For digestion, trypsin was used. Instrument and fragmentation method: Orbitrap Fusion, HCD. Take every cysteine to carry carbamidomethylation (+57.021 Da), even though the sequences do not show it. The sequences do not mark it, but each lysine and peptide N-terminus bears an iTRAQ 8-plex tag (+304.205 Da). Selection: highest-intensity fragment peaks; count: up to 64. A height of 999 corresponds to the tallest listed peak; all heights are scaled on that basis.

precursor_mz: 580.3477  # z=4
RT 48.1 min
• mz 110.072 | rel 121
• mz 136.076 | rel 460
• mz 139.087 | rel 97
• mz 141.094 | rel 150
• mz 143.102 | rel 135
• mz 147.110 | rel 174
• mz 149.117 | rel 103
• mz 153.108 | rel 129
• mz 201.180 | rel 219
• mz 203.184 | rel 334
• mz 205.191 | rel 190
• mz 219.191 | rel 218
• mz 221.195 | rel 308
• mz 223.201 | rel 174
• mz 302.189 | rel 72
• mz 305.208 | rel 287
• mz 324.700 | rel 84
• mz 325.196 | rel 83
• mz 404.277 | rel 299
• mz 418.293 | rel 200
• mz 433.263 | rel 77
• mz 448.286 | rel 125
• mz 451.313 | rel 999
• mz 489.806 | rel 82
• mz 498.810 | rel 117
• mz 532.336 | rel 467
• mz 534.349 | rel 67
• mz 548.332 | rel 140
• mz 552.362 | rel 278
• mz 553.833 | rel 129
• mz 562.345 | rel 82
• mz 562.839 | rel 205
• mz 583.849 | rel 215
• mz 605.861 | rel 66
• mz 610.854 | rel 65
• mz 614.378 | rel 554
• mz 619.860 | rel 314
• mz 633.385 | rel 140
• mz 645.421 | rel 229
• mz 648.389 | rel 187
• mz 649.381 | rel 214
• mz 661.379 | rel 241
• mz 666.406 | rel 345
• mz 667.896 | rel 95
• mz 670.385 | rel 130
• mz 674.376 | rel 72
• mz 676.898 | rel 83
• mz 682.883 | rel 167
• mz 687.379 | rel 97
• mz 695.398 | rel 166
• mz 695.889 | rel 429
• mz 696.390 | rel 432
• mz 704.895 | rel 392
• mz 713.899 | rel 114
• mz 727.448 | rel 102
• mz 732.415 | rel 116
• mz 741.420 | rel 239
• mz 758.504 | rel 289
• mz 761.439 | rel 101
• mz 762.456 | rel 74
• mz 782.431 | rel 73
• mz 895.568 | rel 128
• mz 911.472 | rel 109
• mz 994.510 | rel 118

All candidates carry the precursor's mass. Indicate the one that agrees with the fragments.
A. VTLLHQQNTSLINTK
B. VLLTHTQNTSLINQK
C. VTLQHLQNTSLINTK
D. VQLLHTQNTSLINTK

VQLLHTQNTSLINTK, choice D. For the b and y ions, the match counts are 9 for A, 2 for B, 9 for C and 14 for D.

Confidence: secure
Peak assignments:
imm H 110.072
y3-H2O++ 324.700
y3-NH3++ 325.196
b1 404.277
b5++ 448.286
y1 451.313
b6-H2O++ 489.806
b6++ 498.810
b2 532.336
y2-H2O 534.349
y2 552.362
b7-H2O++ 553.833
b7++ 562.839
b8-H2O++ 610.854
b8++ 619.860
b3 645.421
y3-H2O 648.389
y3-NH3 649.381
b9-H2O++ 661.379
y3 666.406
b9++ 670.385
b10-H2O++ 704.895
b10++ 713.899
b4 758.504
b11-H2O++ 761.439
y4-NH3 762.456
b5 895.568